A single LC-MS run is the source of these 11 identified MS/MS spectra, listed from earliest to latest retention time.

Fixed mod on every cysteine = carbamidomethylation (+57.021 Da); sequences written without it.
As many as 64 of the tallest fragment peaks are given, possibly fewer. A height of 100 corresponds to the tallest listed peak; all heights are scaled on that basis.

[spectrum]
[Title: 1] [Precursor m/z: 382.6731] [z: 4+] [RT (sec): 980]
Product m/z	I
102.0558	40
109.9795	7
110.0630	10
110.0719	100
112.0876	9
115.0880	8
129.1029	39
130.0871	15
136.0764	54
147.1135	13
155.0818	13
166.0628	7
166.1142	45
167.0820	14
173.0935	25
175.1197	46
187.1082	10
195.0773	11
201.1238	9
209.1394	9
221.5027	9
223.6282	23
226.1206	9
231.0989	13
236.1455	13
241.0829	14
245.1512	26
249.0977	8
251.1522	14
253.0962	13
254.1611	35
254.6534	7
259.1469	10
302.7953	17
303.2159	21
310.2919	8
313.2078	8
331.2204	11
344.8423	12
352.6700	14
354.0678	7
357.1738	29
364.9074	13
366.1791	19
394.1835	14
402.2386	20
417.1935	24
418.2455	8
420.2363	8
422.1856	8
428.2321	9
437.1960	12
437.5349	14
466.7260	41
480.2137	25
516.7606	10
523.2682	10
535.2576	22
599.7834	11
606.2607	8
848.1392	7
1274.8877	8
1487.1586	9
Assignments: 175.1197: y1 +R, 331.2204: y2 +R, 166.1142: y2^2, 223.6282: y3^2 +D, 352.6700: y5^2 +EE, 417.1935: y6^2 +E, 466.7260: y7^2 +V, 535.2576: y8^2 +H, 357.1738: y8^3, 599.7834: y9^2 +E, 173.0935: a2, 366.1791: int EHV, 102.0558: E immonium, 110.0719: H immonium, 112.0876: R-17 immonium
Plausible peptides:
1. AEEEHVEEEDRR | 99%
Molecular formula: C60H94N20O27
Error: +2.3 ppm
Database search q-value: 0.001
Stretches of unproven order: A1-E3

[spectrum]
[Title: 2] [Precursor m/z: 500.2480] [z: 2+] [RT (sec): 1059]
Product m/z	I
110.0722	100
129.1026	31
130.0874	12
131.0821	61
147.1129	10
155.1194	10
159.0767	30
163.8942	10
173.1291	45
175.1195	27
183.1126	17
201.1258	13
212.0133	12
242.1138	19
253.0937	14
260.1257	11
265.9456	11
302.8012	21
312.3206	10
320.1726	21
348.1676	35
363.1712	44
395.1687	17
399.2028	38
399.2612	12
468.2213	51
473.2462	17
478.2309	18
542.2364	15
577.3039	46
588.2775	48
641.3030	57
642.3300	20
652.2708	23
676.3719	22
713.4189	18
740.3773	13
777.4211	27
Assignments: 147.1129: y1 +K, 542.2364: y4 +M[+15.9949]M[+15.9949]T, 641.3030: y5 +V, 740.3773: y6 +V, 159.0767: b2 +SA, 260.1257: b3 +T, 129.1026: y1-18, 130.0874: y1-17, 577.3039: y5-64, 676.3719: y6-64, 777.4211: y7-64, 242.1138: b3-18, 131.0821: a2
Plausible peptides:
1. SATVVM[+15.9949]M[+15.9949]TK | 99%
Molecular formula: C40H74N10O15S2
Error: +3.8 ppm
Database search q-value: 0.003
Stretches of unproven order: S1-A2, M6-T8

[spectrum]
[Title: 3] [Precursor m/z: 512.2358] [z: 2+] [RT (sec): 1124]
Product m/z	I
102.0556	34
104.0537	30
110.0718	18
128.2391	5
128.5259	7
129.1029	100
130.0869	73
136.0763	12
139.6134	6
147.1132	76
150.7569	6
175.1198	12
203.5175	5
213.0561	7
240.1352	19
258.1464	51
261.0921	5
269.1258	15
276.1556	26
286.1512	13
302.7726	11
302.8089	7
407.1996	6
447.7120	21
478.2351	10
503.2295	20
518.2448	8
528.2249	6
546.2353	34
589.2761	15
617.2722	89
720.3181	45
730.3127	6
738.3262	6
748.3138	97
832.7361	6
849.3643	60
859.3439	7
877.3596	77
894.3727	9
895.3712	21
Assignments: 147.1132: y1 +K, 276.1556: y2 +E, 407.1996: y3 +M, 478.2351: y4 +A, 738.3262: y6 +ME, 447.7120: y7^2 +R, 286.1512: b2 +ER, 546.2353: b4 +ME, 617.2722: b5 +A, 748.3138: b6 +M, 877.3596: b7 +E, 129.1029: y1-18, 130.0869: y1-17, 258.1464: y2-18, 269.1258: b2-17, 528.2249: b4-18, 730.3127: b6-18, 859.3439: b7-18, 102.0556: a1, 589.2761: a5, 720.3181: a6, 849.3643: a7, 503.2295: prec-18^2, 261.0921: int ME, 104.0537: M immonium
Plausible peptides:
1. ERMEAMEK | 99%
Molecular formula: C40H70N12O15S2
Error: +4.4 ppm
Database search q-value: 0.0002
Stretches of unproven order: M3-E4

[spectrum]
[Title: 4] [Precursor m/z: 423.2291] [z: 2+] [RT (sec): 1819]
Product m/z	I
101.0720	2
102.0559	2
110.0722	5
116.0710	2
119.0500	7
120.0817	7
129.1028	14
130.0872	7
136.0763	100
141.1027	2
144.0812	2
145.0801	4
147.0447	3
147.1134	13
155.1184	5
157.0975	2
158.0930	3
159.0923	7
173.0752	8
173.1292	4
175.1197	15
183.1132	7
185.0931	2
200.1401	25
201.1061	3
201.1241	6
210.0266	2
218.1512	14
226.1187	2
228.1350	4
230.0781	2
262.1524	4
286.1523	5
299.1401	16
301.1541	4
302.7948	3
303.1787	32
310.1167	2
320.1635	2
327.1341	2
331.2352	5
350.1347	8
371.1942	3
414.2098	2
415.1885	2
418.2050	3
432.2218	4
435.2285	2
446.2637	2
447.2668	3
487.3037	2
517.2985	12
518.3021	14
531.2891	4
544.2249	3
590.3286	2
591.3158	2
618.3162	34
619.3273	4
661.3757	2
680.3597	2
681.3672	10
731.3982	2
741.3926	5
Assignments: 175.1197: y1 +R, 303.1787: y2 +Q, 418.2050: y3 +D, 531.2891: y4 +L, 618.3162: y5 +S, 731.3982: y6 +L, 228.1350: b2 +NL, 158.0930: y1-17, 286.1523: y2-17, 301.1541: y5-17^2, 200.1401: a2, 101.0720: Q immonium
Plausible peptides:
1. NLSLDQR | 99%
Molecular formula: C34H60N12O13
Error: +4.0 ppm
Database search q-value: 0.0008
Stretches of unproven order: none
Another precursor seems to contribute: YYADIAK [z=2] - 147.1134: y1, 218.1512: y2, 327.1341: b2, 331.2352: y3, 446.2637: y4, 517.2985: y5, 680.3597: y6

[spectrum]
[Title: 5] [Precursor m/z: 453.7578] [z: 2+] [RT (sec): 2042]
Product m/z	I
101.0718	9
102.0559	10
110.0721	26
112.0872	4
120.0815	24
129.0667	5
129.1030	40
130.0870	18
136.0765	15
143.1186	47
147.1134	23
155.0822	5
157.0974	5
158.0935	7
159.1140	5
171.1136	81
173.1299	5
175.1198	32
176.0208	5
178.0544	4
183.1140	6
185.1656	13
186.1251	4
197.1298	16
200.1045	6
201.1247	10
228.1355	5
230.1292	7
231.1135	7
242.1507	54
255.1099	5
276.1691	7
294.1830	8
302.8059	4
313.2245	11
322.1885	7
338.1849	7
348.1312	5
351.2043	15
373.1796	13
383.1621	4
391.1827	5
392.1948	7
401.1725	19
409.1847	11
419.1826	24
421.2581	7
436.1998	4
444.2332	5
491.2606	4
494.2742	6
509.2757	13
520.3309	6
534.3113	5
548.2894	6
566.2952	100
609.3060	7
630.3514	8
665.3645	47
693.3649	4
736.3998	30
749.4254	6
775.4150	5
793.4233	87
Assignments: 147.1134: y1 +K, 294.1830: y2 +F, 351.2043: y3 +G, 509.2757: y5 +GT, 566.2952: y6 +G, 665.3645: y7 +V, 736.3998: y8 +A, 793.4233: y9 +G, 171.1136: b2 +LG, 242.1507: b3 +A, 129.1030: y1-18, 130.0870: y1-17, 491.2606: y5-18, 548.2894: y6-18, 775.4150: y9-18, 143.1186: a2, 101.0718: int GA-28, 129.0667: int GA, 157.0974: int VG, 228.1355: int GAV, 120.0815: F immonium
Plausible peptides:
1. LGAVGGTGFK | 99%
Molecular formula: C41H67N11O12
Error: +4.4 ppm
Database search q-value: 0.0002
Stretches of unproven order: G6-T7

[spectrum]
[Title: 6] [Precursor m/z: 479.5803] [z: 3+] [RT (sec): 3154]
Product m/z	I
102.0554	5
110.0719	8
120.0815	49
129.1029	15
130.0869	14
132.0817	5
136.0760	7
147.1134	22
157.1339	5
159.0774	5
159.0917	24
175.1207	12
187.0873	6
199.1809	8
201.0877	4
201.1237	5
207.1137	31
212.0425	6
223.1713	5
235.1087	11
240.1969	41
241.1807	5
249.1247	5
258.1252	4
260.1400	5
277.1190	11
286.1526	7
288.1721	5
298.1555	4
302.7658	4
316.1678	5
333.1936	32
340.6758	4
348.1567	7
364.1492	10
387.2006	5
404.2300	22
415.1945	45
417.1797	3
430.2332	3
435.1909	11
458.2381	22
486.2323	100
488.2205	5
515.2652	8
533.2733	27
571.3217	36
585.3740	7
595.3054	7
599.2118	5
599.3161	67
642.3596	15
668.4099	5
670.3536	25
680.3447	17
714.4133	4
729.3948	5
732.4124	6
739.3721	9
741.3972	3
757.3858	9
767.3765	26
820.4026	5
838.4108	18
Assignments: 147.1134: y1 +K, 333.1936: y2 +W, 404.2300: y3 +A, 533.2733: y4 +E, 680.3447: y5 +F, 340.6758: y5^2, 767.3765: y6 +S, 838.4108: y7 +A, 286.1526: b2 +RE, 415.1945: b3 +E, 486.2323: b4 +A, 599.3161: b5 +L, 670.3536: b6 +A, 757.3858: b7 +S, 129.1029: y1-18, 130.0869: y1-17, 316.1678: y2-17, 515.2652: y4-18, 820.4026: y7-18, 235.1087: b4-17^2, 739.3721: b7-18, 387.2006: a3, 458.2381: a4, 571.3217: a5, 642.3596: a6, 729.3948: a7, 159.0774: int AS, 201.0877: int EA, 249.1247: int FE-28, 258.1252: int AW, 277.1190: int FE, 348.1567: int FEA, 364.1492: int SFE, 435.1909: int ASFE, 102.0554: E immonium, 120.0815: F immonium, 159.0917: W immonium
Plausible peptides:
1. REEALASFEAWK | 99%
Molecular formula: C65H97N17O20
Error: +6.6 ppm
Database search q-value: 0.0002
Stretches of unproven order: R1-E2

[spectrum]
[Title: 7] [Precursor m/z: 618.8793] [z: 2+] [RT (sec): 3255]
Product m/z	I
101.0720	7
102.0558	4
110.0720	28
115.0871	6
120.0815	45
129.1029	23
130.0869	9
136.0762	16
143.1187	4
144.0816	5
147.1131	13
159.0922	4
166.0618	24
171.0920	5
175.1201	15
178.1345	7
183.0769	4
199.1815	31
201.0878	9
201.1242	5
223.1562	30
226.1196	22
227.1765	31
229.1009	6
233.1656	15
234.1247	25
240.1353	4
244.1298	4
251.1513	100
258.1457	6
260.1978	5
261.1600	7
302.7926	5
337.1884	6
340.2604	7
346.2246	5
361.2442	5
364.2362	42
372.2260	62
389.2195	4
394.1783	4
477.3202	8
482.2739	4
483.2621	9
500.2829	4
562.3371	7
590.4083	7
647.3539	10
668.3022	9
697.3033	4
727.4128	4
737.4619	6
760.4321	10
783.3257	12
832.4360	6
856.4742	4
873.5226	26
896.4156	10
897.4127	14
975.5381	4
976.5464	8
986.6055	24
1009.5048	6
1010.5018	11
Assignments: 147.1131: y1 +K, 372.2260: y3 +PQ, 500.2829: y4 +Q, 647.3539: y5 +F, 760.4321: y6 +L, 873.5226: y7 +I, 986.6055: y8 +I, 562.3371: y9^2 +H, 251.1513: b2 +LH, 364.2362: b3 +I, 477.3202: b4 +I, 590.4083: b5 +L, 129.1029: y1-18, 130.0869: y1-17, 258.1457: y2-17, 482.2739: y4-18, 483.2621: y4-17, 346.2246: b3-18, 223.1562: a2, 226.1196: int QP, 233.1656: int LF-28, 261.1600: int LF, 389.2195: int LFQ, 101.0720: Q immonium, 110.0720: H immonium, 120.0815: F immonium
Plausible peptides:
1. LHIILFQPQK | 99%
Molecular formula: C60H97N15O13
Error: +4.1 ppm
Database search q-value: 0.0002
Stretches of unproven order: P8-Q9
Another precursor seems to contribute: LLIIDYSENR [z=2] - 175.1201: y1, 227.1765: b2, 340.2604: b3, 668.3022: y5, 783.3257: y6, 896.4156: y7, 1009.5048: y8

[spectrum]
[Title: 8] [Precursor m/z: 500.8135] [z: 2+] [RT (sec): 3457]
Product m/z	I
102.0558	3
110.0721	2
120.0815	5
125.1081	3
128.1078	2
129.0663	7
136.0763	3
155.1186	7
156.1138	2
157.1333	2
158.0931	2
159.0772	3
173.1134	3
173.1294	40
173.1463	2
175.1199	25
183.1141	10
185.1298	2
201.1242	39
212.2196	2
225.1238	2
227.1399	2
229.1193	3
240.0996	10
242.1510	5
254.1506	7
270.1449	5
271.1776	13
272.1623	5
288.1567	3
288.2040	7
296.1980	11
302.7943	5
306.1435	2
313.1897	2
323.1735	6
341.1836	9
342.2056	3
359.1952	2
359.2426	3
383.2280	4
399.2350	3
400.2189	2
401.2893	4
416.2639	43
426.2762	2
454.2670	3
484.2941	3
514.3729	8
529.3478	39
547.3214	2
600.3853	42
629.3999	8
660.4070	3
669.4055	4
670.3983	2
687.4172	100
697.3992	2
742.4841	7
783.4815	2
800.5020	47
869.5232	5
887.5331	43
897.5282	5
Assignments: 175.1199: y1 +R, 288.2040: y2 +I, 359.2426: y3 +A, 416.2639: y4 +G, 529.3478: y5 +L, 600.3853: y6 +A, 687.4172: y7 +S, 800.5020: y8 +L, 887.5331: y9 +S, 201.1242: b2 +LS, 158.0931: y1-17, 271.1776: y2-17, 399.2350: y4-17, 669.4055: y7-18, 783.4815: y8-17, 869.5232: y9-18, 183.1141: b2-18, 296.1980: b3-18, 383.2280: b4-18, 454.2670: b5-18, 173.1294: a2, 129.0663: int GA, 157.1333: int AL-28, 159.0772: int SA, 185.1298: int AL, 242.1510: int ALG, 254.1506: int LSA-18, 270.1449: int SLS-18, 272.1623: int LSA, 288.1567: int SLS, 313.1897: int ALGA, 359.1952: int SLSA
Plausible peptides:
1. LSLSALGAIR | 99%
Molecular formula: C44H81N13O13
Error: +4.8 ppm
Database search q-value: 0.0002
Stretches of unproven order: none

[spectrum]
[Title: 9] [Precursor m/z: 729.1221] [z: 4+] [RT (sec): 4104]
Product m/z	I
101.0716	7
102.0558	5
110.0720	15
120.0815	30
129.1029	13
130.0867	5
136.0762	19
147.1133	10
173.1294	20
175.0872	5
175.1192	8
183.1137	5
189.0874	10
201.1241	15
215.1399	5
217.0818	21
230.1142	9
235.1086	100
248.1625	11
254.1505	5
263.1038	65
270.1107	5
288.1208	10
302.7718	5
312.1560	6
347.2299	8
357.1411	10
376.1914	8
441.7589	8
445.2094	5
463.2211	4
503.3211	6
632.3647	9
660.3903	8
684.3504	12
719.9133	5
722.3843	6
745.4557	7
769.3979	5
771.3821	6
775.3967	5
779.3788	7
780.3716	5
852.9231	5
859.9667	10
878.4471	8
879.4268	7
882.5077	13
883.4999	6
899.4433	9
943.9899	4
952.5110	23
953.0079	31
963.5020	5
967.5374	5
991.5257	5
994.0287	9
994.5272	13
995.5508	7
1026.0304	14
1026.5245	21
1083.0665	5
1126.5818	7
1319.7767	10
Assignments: 147.1133: y1 +K, 248.1625: y2 +T, 347.2299: y3 +V, 503.3211: y5 +GV, 632.3647: y6 +E, 745.4557: y7 +L, 882.5077: y8 +H, 441.7589: y8^2, 1319.7767: y12, 660.3903: y12^2, 859.9667: y15^2 +FDH, 952.5110: y17^2 +GQ, 1026.0304: y18^2 +M[+15.9949], 684.3504: y18^3, 263.1038: b2 +DF, 376.1914: b3 +L, 463.2211: b4 +S, 129.1029: y1-18, 130.0867: y1-17, 215.1399: y4-17^2, 719.9133: y13-18^2, 943.9899: y17-17^2, 994.0287: y18-64^2, 445.2094: b4-18, 235.1086: a2, 173.1294: int LS-28, 183.1137: int LS-18, 189.0874: int SE-28, 201.1241: int LS, 217.0818: int SE, 270.1107: int SEA-18, 288.1208: int SEA, 101.0716: Q immonium, 102.0558: E immonium, 110.0720: H immonium, 120.0815: F immonium, 953.0079: y17^2 iso1, 994.5272: y18-64^2 iso1, 1026.5245: y18^2 iso1
Plausible peptides:
1. DFLSEASIM[+15.9949]GQFDHPNIIHLEGVVTK | 99%
Molecular formula: C130H201N33O41S
Error: +7.4 ppm
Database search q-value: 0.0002
Stretches of unproven order: D1-F2, E5-I8, G10-Q11, F12-H14, P15-I18, G22-V23

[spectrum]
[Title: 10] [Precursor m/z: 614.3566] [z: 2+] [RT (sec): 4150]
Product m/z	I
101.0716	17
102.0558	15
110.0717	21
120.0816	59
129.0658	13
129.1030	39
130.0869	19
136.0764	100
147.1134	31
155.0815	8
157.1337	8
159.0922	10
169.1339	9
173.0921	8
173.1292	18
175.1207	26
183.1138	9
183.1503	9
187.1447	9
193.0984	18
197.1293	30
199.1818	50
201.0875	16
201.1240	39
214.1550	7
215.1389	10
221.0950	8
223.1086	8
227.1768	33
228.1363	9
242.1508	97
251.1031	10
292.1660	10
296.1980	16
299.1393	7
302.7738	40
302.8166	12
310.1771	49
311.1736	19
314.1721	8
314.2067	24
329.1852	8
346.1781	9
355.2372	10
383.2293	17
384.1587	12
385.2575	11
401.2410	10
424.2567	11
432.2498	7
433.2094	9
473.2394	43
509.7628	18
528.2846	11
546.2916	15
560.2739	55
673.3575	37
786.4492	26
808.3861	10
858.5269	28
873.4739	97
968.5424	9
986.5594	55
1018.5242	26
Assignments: 147.1134: y1 +K, 310.1771: y2 +Y, 473.2394: y3 +Y, 560.2739: y4 +S, 673.3575: y5 +L, 786.4492: y6 +L, 873.4739: y7 +S, 986.5594: y8 +L, 129.0658: b2 +GA, 242.1508: b3 +I, 355.2372: b4 +L, 129.1030: y1-18, 130.0869: y1-17, 292.1660: y2-18, 968.5424: y8-18, 424.2567: b5-18, 101.0716: a2, 214.1550: a3, 173.1292: int LS-28, 183.1138: int LS-18, 199.1818: int IL-28, 201.1240: int LS, 223.1086: int SY-28, 227.1768: int IL, 251.1031: int SY, 296.1980: int ILS-18, 314.2067: int ILS, 401.2410: int SLLS, 136.0764: Y immonium
Plausible peptides:
1. GAILSLLSYYK | 99%
Molecular formula: C59H94N12O16
Error: +6.2 ppm
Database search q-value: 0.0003
Stretches of unproven order: G1-A2

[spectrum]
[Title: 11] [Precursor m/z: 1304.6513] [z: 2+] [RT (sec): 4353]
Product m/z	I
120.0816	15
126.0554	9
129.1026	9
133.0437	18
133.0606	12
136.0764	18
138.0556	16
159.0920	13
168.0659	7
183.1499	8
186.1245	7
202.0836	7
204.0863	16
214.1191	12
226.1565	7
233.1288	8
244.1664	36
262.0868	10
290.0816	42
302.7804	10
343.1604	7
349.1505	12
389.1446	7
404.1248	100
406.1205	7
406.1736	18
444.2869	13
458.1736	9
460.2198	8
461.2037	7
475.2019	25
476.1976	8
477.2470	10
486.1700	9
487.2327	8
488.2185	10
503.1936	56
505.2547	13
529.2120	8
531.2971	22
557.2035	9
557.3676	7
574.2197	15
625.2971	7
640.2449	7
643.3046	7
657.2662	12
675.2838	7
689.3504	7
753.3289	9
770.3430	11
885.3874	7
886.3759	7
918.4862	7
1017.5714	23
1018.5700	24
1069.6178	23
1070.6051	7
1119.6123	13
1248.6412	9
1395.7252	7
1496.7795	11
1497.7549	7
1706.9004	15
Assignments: 244.1664: y2 +PK, 444.2869: y4 +SL, 557.3676: y5 +I, 1017.5714: y9, 290.0816: b2 +CE, 404.1248: b3 +N, 503.1936: b4 +V, 675.2838: b6 +AT, 129.1026: y1-18, 226.1565: y2-18, 689.3504: y12-17^2, 486.1700: b4-17, 557.2035: b5-17, 657.2662: b6-18, 885.3874: b8-18, 133.0437: a1, 262.0868: a2, 475.2019: a4, 186.1245: int NV-28, 214.1191: int NV, 343.1604: int ENV, 461.2037: int PESF, 120.0816: F immonium, 1018.5700: y9 iso1
Plausible peptides:
1. CENVATLDPITFETPESFISLPK | 90%
Molecular formula: C117H182N26O39S
Error: +3.9 ppm
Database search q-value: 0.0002
Stretches of unproven order: C1-E2, A5-T6, L7-T14, P15-F18, S20-L21, P22-K23

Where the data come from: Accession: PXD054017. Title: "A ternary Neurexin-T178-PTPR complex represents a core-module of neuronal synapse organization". The study covers Mus musculus and Rattus norvegicus. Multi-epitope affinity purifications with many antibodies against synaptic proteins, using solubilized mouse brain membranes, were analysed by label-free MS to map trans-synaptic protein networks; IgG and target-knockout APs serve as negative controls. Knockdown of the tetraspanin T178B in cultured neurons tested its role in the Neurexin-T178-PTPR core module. Digest: trypsin. These are HCD spectra.